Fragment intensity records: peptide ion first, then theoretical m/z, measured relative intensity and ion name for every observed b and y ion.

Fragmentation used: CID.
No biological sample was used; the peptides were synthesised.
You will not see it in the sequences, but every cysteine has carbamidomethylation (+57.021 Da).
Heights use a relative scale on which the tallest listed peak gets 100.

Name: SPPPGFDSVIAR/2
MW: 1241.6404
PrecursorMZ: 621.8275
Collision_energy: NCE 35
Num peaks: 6
282.145 2 b3
529.785 100 y10^2
545.341 1 y5
578.311 7 y11^2
961.510 9 y9
1058.563 21 y10

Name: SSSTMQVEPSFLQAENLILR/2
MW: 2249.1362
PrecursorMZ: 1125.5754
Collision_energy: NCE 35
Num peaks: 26
401.287 2 y3
628.414 4 y5
721.319 6 b7
757.457 3 y6
814.954 7 y14^2
828.494 10 y7
850.361 11 b8
878.983 2 y15^2
944.503 1 y16^2
956.552 11 y8
1034.446 2 b10
1038.543 2 y18^2
1069.636 10 y9
1181.514 3 b11
1216.705 5 y10
1294.598 5 b12
1303.737 3 y11
1400.790 100 y12
1422.657 4 b13
1493.694 3 b14
1529.832 54 y13
1622.737 3 b15
1628.901 14 y14
1756.959 4 y15
1849.864 3 b17
1962.948 6 b18

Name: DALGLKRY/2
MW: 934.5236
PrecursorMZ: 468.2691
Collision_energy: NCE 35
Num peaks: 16
182.081 33 y1
187.071 20 b2
290.184 3 y4^2
299.682 2 b6^2
300.155 8 b3
318.695 21 y5^2
338.182 15 y2
357.177 14 b4
375.237 95 y6^2
377.732 39 b7^2
410.756 100 y7^2
579.361 17 y4
598.356 1 b6
636.383 90 y5
749.467 13 y6
754.457 14 b7

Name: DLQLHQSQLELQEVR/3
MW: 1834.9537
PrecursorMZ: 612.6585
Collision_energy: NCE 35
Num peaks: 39
175.119 4 y1
202.119 2 y3^2
229.118 4 b2
266.148 3 y4^2
274.187 19 y2
304.164 1 b5^2
322.690 12 y5^2
357.177 8 b3
368.193 4 b6^2
387.211 8 y6^2
403.230 38 y3
411.709 2 b7^2
443.753 30 y7^2
470.261 6 b4
475.738 46 b8^2
507.783 12 y8^2
531.289 87 y4
532.280 98 b9^2
551.299 18 y9^2
596.801 80 b10^2
607.320 12 b5
644.373 99 y5
653.344 100 b11^2
683.857 15 y11^2
717.373 24 b12^2
735.378 8 b6
740.399 20 y12^2
773.415 57 y6
781.894 48 b13^2
804.429 36 y13^2
822.410 9 b7
831.428 45 b14^2
860.971 2 y14^2
886.499 26 y7
950.469 22 b8
1014.558 2 y8
1063.553 9 b9
1192.596 7 b10
1305.680 1 b11